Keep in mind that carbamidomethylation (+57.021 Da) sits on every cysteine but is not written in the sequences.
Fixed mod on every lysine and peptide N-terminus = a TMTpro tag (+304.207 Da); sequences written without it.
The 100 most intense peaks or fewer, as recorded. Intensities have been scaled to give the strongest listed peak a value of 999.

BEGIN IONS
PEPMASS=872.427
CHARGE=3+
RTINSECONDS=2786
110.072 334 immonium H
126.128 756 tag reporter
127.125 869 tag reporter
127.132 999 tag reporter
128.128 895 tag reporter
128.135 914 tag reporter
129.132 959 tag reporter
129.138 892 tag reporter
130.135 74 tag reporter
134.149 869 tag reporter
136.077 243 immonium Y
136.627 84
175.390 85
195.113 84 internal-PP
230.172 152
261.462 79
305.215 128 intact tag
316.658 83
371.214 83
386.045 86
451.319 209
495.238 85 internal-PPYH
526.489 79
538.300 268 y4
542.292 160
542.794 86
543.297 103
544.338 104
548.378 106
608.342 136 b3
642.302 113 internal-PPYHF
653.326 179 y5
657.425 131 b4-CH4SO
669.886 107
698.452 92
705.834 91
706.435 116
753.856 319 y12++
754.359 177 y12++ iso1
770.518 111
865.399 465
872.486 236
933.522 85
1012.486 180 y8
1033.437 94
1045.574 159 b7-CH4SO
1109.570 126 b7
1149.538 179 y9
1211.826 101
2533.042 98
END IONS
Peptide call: GM[Oxidation]VLLCDPPYHFPDDLSYR
ID confidence: 90%
Calculated monoisotopic mass: 2614.2521 Da; Explained intensity: 76%; Bonds covered: 6 of 18; Protein's organism: Mus musculus; Order taken from the database: G1-V3, L4-D7, P8-Y10, F12-D14, L16-R19

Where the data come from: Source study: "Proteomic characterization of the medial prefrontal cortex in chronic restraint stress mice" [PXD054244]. This one is from Mus musculus. Protein cleavage by trypsin. Acquisition instrument: Orbitrap Fusion Lumos.